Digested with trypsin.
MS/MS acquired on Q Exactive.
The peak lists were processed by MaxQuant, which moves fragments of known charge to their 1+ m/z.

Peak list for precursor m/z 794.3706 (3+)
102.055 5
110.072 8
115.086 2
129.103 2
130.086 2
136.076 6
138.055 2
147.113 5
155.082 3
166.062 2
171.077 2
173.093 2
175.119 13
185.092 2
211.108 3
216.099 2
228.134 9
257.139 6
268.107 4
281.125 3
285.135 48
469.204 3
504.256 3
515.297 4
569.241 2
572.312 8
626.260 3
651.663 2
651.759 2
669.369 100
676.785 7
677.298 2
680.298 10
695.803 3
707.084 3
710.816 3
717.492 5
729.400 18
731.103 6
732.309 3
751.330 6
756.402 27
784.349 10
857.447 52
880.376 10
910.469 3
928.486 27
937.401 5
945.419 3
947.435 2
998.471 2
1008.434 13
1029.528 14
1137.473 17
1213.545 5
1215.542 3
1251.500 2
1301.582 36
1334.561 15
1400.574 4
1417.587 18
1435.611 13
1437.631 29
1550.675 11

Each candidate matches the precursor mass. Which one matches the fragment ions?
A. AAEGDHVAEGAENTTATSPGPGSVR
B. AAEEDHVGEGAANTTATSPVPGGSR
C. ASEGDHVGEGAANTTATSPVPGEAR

A, namely AAEGDHVAEGAENTTATSPGPGSVR.

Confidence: almost certain
Annotation: 102.055 -> imm(E); 110.072 -> imm(H); 115.086 -> a2; 155.082 -> internal PG; 173.093 -> internal TA; 175.119 -> y1; 185.092 -> internal SP; 216.099 -> internal NT; 469.204 -> b10^2; 515.297 -> y5; 569.241 -> b12^2; 572.312 -> y6; 626.260 -> b13^2; 669.369 -> y7; 676.785 -> b14^2; 680.298 -> b7; 751.330 -> b8; 756.402 -> y8; 857.447 -> y9; 880.376 -> b9; 910.469 -> y10-18; 928.486 -> y10; 937.401 -> b10; 1008.434 -> b11; 1029.528 -> y11; 1137.473 -> b12; 1251.500 -> b13; 1334.561 -> b14-18; 1435.611 -> b15-18